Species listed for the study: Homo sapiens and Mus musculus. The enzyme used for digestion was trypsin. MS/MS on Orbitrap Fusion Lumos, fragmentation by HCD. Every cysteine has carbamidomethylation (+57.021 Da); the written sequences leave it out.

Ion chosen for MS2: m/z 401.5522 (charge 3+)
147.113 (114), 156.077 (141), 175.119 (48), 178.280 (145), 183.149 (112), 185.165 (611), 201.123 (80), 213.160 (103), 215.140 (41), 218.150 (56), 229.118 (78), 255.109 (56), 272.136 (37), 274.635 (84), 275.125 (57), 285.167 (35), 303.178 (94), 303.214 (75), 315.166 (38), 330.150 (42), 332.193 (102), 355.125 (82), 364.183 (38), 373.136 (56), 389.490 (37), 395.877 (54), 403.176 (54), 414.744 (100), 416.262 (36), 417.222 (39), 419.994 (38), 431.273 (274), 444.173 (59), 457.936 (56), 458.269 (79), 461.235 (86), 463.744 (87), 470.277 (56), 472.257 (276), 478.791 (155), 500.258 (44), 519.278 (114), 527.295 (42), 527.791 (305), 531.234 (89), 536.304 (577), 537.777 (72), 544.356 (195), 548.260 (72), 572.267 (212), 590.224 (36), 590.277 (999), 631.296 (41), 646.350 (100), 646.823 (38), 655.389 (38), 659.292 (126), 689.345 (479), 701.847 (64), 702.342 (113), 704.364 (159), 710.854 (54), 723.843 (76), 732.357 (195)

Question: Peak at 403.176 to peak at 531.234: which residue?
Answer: The gap equals 128.058 and corresponds to glutamine (Q), which has a residue mass of 128.059.

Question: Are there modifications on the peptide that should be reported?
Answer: No reportable modification.

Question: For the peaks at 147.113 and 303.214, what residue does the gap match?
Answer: The peaks are 156.101 apart, matching arginine (R) with residue mass 156.101.

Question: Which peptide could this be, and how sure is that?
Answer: MDRQQLQRK - high, 99%

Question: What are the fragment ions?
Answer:
mz,ion
147.113,y1
303.214,y2
330.150,b5 2+
395.877,p-NH3 3+
403.176,b3
431.273,y3
470.277,y7-NH3 2+
478.791,y7 2+
527.295,y8-H2O 2+
527.791,y8-NH3 2+
531.234,b4
536.304,y8 2+
544.356,y4
631.296,a5
655.389,y5-NH3
659.292,b5

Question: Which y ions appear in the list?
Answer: y1, y2, y3, y4, y7 and y8.

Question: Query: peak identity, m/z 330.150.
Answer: The peak at m/z 330.150 is assigned to b5 2+, which represents the first 5 residues (MDRQQ), charge 2+.

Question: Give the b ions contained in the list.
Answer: b3, b4 and b5.